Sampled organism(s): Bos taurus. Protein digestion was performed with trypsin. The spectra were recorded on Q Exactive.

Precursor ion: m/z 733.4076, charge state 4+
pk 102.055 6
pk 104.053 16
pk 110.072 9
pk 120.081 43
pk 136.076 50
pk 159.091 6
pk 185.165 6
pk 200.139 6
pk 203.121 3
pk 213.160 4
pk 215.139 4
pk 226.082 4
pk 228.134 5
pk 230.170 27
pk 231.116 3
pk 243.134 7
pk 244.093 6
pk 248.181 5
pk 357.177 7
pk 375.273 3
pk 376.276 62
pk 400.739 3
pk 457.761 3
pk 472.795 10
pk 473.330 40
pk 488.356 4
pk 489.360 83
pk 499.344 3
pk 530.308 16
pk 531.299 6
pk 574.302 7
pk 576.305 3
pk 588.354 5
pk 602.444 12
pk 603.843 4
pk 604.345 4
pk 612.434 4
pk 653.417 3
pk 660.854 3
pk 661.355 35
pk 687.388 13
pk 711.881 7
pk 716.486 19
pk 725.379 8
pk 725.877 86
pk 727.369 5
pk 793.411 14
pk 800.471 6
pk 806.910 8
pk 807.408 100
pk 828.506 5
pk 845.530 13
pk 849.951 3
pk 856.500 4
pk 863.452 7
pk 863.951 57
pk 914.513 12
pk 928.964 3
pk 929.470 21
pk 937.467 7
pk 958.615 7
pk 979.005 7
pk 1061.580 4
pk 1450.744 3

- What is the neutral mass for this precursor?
  2929.601 Da, found by subtracting 1.00728 from the m/z and multiplying the difference by 4.

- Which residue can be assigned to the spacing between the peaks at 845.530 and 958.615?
  The peaks are 113.085 apart, matching leucine or isoleucine (L/I) with residue mass 113.084.

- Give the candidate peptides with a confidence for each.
  (tmt)-K(tmt)LEDDFDEYIM(ox)VIENIIK(tmt) [very high, 99%]

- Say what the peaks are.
  102.055 -> E immonium, 104.053 -> M immonium, 120.081 -> F immonium, 136.076 -> Y immonium, 185.165 -> int. VI-CO, 200.139 -> int. NI-CO, 213.160 -> int. VI, 215.139 -> int. LE-CO, 226.082 -> int. EN-H2O, 228.134 -> int. NI, 230.170 -> whole tag, 243.134 -> int. LE, 244.093 -> int. EN, 357.177 -> int. IEN, 376.276 -> y1, 472.795 -> b4(2+), 489.360 -> y2, 530.308 -> b5(2+), 602.444 -> y3, 603.843 -> b6(2+), 604.345 -> b6(2+) iso1, 661.355 -> b7(2+), 716.486 -> y4, 725.877 -> b8(2+), 807.408 -> b9(2+), 828.506 -> y5-NH3, 845.530 -> y5, 863.951 -> b10(2+), 937.467 -> b11(2+), 958.615 -> y6, 1450.744 -> b8

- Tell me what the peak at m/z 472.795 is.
  You are looking at b4(2+) at m/z 472.795, which corresponds to the first 4 residues (KLED), charge 2+.

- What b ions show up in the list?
  b4, b5, b6, b7, b8, b9, b10 and b11.

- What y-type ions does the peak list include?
  y1, y2, y3, y4, y5 and y6.